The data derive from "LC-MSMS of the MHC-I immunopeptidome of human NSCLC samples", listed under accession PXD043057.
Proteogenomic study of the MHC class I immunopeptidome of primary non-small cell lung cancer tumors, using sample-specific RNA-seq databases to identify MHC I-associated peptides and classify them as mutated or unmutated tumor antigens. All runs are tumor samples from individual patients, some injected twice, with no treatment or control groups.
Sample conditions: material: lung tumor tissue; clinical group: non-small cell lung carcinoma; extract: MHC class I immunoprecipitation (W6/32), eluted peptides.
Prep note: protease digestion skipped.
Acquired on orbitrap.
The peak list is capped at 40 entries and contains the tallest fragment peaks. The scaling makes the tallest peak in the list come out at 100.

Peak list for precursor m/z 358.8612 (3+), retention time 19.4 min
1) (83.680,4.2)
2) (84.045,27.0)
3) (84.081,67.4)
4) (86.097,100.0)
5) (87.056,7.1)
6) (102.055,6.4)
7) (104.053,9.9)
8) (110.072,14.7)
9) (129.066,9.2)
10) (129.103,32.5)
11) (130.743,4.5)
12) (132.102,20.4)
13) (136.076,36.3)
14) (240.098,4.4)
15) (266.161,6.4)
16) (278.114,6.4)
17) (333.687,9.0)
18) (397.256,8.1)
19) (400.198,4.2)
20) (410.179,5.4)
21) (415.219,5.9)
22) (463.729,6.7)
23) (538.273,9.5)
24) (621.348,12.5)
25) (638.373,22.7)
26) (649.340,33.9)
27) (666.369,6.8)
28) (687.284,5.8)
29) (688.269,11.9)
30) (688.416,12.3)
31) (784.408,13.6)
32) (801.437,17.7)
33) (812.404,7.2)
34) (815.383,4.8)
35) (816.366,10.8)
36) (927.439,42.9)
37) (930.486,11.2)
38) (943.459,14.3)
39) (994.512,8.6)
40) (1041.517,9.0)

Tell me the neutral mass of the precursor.
1073.562 Da; that is (m/z − 1.00728) times 3.

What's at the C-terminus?
The residue is leucine or isoleucine (L/I).

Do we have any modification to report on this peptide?
No, none to report.

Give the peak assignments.
132.102 (y1 +L), 129.103 (b2++ +KK), 666.369 (b6), 333.687 (b6++), 415.219 (b7++ +Y), 649.340 (b6-NH3), 812.404 (b7-NH3), 463.729 (b8-NH3++), 638.373 (a6), 278.114 (YN internal), 410.179 (SNAH internal), 84.081 (K-NH3 immonium), 86.097 (L/I immonium), 87.056 (N immonium), 110.072 (H immonium), 136.076 (Y immonium)

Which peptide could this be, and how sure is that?
1. KKSNAHYNL	confident, 99%

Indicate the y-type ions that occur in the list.
y1.

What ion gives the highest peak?
m/z 86.097 is assigned as L/I immonium, that is, the immonium ion of leucine or isoleucine.

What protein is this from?
Spectrin beta chain, non-erythrocytic 1 (SPTBN1, Q01082), residues 226 to 234.

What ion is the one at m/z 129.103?
m/z 129.103 is identified as b2++, representing the first 2 residues (KK), charge 2+.